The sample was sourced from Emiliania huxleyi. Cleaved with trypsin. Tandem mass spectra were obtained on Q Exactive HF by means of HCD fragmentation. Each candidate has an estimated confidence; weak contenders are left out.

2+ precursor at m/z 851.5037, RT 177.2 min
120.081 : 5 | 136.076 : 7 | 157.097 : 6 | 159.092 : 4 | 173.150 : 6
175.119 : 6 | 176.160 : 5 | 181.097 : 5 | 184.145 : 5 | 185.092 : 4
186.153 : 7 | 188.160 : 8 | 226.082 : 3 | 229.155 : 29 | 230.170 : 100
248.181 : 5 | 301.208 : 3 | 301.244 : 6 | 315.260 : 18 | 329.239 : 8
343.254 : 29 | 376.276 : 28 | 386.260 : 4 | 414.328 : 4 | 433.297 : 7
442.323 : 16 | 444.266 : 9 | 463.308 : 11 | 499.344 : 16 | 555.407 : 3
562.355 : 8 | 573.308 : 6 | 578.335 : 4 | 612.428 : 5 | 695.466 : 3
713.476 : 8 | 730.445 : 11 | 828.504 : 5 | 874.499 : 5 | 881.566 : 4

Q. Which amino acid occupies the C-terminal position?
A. Residue: lysine (K).

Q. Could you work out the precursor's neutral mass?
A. 1700.993 Da; that is (m/z − 1.00728) times 2.

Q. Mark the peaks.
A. 376.28 y1+, 562.36 y2+, 730.45 y4+, 874.50 y6+, 343.25 b1+, 442.32 b2+, 499.34 b3+, 612.43 b4+, 713.48 b5+, 828.50 b6+, 695.47 b5-H2O+, 315.26 a1+, 414.33 a2+, 159.09 immonium W, 230.17 whole tag

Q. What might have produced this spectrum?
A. (tmt)-LVGLTDGSPAWK(tmt)
How sure: high